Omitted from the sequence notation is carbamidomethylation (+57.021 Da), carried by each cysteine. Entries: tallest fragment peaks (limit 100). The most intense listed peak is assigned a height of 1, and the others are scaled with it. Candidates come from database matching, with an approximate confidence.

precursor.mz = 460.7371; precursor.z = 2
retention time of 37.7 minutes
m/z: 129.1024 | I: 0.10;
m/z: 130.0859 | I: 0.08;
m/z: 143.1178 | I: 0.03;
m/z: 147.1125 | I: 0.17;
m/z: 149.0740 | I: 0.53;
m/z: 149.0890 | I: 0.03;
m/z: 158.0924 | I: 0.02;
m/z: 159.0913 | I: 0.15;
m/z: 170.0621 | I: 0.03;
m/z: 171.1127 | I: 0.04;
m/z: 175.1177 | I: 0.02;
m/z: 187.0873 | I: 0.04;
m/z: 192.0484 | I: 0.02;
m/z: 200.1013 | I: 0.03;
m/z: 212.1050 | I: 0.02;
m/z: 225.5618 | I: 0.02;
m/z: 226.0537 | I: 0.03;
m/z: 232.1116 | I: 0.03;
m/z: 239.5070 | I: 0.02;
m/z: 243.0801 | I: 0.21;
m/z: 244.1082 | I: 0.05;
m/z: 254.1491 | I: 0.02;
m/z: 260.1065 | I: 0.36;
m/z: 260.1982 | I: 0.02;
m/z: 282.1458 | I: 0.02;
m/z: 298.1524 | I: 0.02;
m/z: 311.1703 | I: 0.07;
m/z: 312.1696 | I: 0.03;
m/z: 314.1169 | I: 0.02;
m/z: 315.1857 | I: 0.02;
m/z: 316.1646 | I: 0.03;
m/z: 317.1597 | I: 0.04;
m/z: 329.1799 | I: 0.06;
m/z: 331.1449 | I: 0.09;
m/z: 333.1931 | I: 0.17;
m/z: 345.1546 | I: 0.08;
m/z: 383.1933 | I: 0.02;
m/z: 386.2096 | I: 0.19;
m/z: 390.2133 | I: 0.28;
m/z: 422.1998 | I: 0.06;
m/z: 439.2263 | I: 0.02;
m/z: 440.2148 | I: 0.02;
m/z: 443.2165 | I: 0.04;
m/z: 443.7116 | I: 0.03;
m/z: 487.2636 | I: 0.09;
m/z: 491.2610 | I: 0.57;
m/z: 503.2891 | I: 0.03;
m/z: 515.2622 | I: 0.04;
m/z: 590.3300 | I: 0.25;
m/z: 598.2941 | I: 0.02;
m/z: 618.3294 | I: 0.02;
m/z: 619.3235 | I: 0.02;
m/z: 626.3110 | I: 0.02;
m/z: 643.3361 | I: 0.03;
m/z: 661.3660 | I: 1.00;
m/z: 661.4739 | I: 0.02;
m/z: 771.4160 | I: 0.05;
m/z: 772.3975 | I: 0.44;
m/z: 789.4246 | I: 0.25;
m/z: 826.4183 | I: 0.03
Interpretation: MQAVTGWK
Conf.: high, 99%
PTMs: none; Formula: C41H65N11O11S; Theoretical neutral mass: 919.4586 Da; Precursor mass error: +1.2 ppm; Intensity explained: 75%; Cleavages seen: 7 of 7; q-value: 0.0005; From protein: Angiotensinogen (AGT, P01019); Position in protein: 246-253; Precursor neutral mass: 919.460 Da; Specificity: one end was not made by the enzyme
Peak annotations: {"y6": 661.37, "y4": 491.26, "y7-NH3": 772.40, "b2": 260.11, "y3": 390.21, "y5": 590.33, "y7": 789.42, "b2-NH3": 243.08, "y7-H2O²⁺": 386.21, "y1": 147.11, "y2": 333.19, "immonium W": 159.09, "y1-H2O": 129.10, "b3": 331.14, "y1-NH3": 130.09, "int TGW": 345.15, "int AVTG": 329.18, "y7-H2O": 771.42, "int GW": 244.11, "int AV": 171.11, "int QA": 200.10, "a2": 232.11, "y2-NH3": 316.16, "int AV-CO": 143.12, "b3-NH3": 314.12}

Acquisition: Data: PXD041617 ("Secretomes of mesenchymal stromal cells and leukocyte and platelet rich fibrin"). Sample: Homo sapiens. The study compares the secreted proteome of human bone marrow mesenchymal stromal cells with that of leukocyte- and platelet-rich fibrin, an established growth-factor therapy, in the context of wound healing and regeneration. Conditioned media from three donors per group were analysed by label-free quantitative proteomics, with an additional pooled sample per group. The sample: material: L-PRF conditioned medium; extract: conditioned medium, 3 kDa ultrafiltration. The proteins had been digested by trypsin. Fragmentation by HCD; spectra measured on LTQ Orbitrap Elite.